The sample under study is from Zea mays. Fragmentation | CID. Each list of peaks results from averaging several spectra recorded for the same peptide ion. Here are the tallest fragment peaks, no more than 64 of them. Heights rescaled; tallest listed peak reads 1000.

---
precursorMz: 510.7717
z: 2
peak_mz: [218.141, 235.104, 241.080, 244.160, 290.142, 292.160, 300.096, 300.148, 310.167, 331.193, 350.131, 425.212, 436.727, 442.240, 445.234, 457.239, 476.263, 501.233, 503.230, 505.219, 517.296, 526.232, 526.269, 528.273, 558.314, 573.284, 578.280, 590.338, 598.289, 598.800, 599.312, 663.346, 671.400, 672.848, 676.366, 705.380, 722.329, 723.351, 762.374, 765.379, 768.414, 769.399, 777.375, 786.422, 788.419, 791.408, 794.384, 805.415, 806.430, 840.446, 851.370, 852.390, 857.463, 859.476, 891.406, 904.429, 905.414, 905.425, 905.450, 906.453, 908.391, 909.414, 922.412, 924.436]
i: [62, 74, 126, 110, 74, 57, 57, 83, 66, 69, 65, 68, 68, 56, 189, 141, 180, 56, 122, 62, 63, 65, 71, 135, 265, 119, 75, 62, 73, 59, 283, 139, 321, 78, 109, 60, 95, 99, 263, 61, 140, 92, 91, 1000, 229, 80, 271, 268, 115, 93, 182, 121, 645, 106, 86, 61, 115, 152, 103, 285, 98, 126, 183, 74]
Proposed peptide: YADLLNSPK
Assignment confidence: 99%
Modifications: none | Calculated monoisotopic mass: 1019.5288 Da | Matched intensity: 36% | Bonds covered: 7 of 8 | Residues the ladder does not order: P8-K9
Interpreted peaks: 244.160 = y2+, 331.193 = y3+, 445.234 = y4+, 558.314 = y5+, 671.400 = y6+, 786.422 = y7+, 857.463 = y8+, 235.104 = b2+, 350.131 = b3+, 777.375 = b7+, 768.414 = y7-H2O+, 769.399 = y7-NH3+, 840.446 = y8-NH3+, 300.148 = ADL internal